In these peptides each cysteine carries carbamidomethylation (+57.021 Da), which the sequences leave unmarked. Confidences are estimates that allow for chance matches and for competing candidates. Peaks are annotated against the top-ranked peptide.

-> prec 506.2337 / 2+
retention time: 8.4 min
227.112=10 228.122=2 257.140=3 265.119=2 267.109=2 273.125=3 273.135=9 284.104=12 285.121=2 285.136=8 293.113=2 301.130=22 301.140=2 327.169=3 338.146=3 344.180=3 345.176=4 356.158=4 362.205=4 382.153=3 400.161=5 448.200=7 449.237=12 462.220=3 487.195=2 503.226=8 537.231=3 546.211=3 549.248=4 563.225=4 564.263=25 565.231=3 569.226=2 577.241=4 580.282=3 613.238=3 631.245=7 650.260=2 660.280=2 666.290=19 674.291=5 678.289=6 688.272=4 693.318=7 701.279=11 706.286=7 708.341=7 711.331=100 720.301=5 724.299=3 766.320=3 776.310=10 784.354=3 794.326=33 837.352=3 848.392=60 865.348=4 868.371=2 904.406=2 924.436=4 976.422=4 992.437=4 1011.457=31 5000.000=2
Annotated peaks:
HF-CO internal 257.140
a2 273.135
HF internal 285.136
b2 301.130
y4-NH3 345.176
y4 362.205
HFD internal 400.161
b3 448.200
y5 449.237
HFDS internal 487.195
b4 563.225
y6 564.263
b5 650.260
y7-H2O 693.318
y7 711.331
b7-H2O 776.310
a8 837.352
y8 848.392
b8 865.348
parent 1011.457
What it could be:
#1 YHFDSSGAK (secure, 99%)
Mods: none
Precursor error: +7.0 ppm
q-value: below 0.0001

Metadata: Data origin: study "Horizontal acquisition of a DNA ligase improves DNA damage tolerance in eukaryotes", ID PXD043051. Species: Adineta vaga. The protein sample was treated with trypsin for digestion. The experiment used timsTOF Pro as its mass spectrometer.